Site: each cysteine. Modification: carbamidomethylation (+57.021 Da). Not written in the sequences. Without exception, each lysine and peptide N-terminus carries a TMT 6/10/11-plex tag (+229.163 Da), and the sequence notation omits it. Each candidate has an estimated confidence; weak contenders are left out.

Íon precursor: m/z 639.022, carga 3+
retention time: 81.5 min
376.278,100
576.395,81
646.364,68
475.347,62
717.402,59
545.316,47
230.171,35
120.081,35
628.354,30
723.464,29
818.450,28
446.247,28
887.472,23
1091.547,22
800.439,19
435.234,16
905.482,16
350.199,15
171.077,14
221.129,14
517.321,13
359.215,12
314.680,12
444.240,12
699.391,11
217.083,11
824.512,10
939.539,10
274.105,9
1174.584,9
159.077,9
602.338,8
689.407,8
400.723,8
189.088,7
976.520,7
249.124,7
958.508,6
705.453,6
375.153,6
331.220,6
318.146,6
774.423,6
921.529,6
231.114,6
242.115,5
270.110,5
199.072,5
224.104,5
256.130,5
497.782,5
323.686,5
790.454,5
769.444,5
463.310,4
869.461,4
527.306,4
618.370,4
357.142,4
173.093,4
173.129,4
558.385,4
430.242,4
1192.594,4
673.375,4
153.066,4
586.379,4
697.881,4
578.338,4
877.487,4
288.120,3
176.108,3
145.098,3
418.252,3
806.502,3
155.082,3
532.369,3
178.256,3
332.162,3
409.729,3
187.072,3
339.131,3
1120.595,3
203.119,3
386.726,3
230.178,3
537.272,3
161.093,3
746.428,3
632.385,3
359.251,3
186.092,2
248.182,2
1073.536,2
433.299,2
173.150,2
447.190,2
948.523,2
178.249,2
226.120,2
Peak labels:
376.278	y1+
475.347	y2+
576.395	y3+
723.464	y4+
824.512	y5+
939.539	y6+
359.215	b1+
446.247	b2+
545.316	b3+
646.364	b4+
717.402	b5+
818.450	b6+
905.482	b7+
976.520	b8+
1091.547	b9+
1192.594	b10+
359.251	y1-NH3+
558.385	y3-H2O+
705.453	y4-H2O+
806.502	y5-H2O+
921.529	y6-H2O+
527.306	b3-H2O+
628.354	b4-H2O+
699.391	b5-H2O+
800.439	b6-H2O+
887.472	b7-H2O+
958.508	b8-H2O+
1073.536	b9-H2O+
1174.584	b10-H2O+
331.220	a1+
418.252	a2+
517.321	a3+
618.370	a4+
689.407	a5+
790.454	a6+
877.487	a7+
948.523	a8+
145.098	int. TA-CO
155.082	int. TA-H2O
159.077	int. SA
161.093	int. TS-CO
171.077	int. TS-H2O
173.093	int. TA
187.072	int. AD
189.088	int. TS
199.072	int. DT-H2O
217.083	int. DT
221.129	int. TF-CO
231.114	int. TF-H2O
249.124	int. TF
270.110	int. ADT-H2O
274.105	int. SAD
288.120	int. ADT
375.153	int. TSAD
120.081	F immonium
230.171	cleaved tag
Rank 1: ESVTATSADTFTVK
Assignment confidence: 0.99
Next best: -
Bond coverage: 13 of 13
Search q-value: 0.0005
From protein: Putative cell wall binding repeat 2-containing protein (Dhaf_4483, B8FWI6)
Location: 313-326
Taxon: Desulfitobacterium hafniense
Peptide ends: one end was not made by the enzyme

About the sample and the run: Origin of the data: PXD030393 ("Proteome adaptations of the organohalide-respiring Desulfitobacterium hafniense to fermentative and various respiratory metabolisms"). organism=Desulfitobacterium hafniense DCB-2. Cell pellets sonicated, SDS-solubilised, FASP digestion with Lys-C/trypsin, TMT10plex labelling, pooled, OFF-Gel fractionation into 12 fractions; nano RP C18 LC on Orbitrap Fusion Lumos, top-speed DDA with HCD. Sample details: strain: DCB-2; material: cells; extract: OFF-Gel peptide fraction; fraction: 01. The digestion used trypsin. MS/MS on Orbitrap Fusion Lumos, fragmentation by HCD.